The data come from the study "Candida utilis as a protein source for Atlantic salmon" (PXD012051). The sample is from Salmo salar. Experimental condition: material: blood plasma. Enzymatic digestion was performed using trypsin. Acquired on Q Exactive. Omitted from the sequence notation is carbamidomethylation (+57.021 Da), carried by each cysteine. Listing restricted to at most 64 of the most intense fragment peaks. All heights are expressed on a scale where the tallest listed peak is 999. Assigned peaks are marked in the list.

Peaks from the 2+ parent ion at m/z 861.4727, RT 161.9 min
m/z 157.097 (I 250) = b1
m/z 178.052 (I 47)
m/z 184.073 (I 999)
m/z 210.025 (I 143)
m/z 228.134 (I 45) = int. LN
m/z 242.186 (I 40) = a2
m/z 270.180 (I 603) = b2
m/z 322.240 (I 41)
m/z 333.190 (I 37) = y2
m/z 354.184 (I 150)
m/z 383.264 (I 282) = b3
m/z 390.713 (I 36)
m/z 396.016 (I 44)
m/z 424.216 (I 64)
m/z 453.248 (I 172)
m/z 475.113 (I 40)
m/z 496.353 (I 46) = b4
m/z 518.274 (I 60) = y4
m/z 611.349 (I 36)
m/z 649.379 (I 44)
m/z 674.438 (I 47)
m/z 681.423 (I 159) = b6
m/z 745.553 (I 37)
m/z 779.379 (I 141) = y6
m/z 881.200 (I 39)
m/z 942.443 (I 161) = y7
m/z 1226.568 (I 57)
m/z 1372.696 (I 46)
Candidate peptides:
1. (carb)-LLLLNAVYFNGQWK [90%]
Elemental formula: C83H124N20O20
Monoisotopic mass: 1720.9301 Da
Matched intensity: 47%
Cleavages seen: 9 of 13
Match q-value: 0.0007
Source protein: Plasma protease C1 inhibitor isoform X1 (LOC106609962, A0ABM3F5N5)
Residues: 400-413
Species: Salmo salar
Order not fixed by the main ion series: N5-A6, F9-N10, G11-Q12, W13-K14